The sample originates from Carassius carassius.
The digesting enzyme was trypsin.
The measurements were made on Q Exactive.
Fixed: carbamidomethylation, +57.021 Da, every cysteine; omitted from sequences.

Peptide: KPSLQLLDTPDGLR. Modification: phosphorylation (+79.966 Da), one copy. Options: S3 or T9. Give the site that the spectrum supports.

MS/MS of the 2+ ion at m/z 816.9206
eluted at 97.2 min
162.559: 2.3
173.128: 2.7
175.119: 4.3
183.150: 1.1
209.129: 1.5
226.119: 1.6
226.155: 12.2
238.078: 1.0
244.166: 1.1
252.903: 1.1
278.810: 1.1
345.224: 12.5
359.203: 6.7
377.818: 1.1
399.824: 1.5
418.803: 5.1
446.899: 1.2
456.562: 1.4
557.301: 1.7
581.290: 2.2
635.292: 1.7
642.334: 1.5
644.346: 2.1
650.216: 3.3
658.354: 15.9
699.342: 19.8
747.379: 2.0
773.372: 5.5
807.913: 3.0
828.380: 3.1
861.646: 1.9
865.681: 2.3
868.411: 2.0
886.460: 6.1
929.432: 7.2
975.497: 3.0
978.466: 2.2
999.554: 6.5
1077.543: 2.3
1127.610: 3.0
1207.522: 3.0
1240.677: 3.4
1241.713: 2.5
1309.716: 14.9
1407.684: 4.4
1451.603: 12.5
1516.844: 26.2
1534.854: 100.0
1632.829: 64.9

Looking at y6 at 658.354, y8 at 886.460 and y9 at 999.554, the match is with S3, not with T9. Assigned site S3: KPS[+79.9663]LQLLDTPDGLR.

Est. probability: 90%
Alternatives: PKS[+79.9663]LQLLDTPDGLR [5%]
Peaks accounted for, assuming the first: y1 (175.119) | b2-17 (209.129) | b2 (226.155) | y3 (345.224) | y5 (557.301) | y6 (658.354) | b6 (747.379) | y7 (773.372) | precursor-18(2+) (807.913) | y8 (886.460) | b8 (975.497) | y9 (999.554) | y10 (1127.610) | y11 (1240.677) | y12-98 (1309.716) | y12 (1407.684) | precursor (1632.829)